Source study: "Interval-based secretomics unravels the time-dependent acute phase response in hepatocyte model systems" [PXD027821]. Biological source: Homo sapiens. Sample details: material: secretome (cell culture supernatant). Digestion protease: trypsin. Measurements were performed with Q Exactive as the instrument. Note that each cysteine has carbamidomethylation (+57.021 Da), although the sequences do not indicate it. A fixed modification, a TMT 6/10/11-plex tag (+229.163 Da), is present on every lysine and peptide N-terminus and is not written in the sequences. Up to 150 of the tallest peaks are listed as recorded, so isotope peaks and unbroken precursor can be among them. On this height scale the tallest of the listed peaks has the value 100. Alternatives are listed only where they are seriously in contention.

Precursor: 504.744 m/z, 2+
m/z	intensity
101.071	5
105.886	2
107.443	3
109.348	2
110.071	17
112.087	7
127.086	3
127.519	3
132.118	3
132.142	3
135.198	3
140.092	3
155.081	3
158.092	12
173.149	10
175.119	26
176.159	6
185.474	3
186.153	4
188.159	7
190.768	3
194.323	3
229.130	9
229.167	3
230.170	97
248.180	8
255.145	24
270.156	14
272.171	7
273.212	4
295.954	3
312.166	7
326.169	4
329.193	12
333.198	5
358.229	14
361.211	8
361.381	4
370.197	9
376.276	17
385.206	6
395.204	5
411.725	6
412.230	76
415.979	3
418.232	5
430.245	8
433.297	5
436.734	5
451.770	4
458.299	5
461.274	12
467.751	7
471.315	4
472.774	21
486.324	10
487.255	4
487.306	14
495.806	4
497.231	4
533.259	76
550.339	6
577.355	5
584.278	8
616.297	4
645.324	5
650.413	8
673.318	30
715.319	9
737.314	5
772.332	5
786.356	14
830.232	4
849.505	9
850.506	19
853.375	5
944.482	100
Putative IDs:
1. MGDM[Oxidation]GPR (99%)
Monoisotopic mass: 1007.4731 Da
Backbone bonds with an ion: 6 of 6
Protein match: Paraspeckle component 1 (PSPC1, Q8WXF1)
Taxon: Homo sapiens
Observed mass: 1007.473 Da
Residues the ladder does not order: none
Peak identities: whole tag (230.170), y4-CH4SO (412.230), b3 (533.259), b5-CH4SO (673.318), y1 (175.119), y2-NH3 (255.145), y1-NH3 (158.092), y3 (329.193), b1 (361.211), y6-CH4SO (584.278), Imm-R-NH3 (112.087), y3-NH3 (312.166), y2 (272.171), b2 (418.232), b5 (737.314), b4-CH4SO (616.297)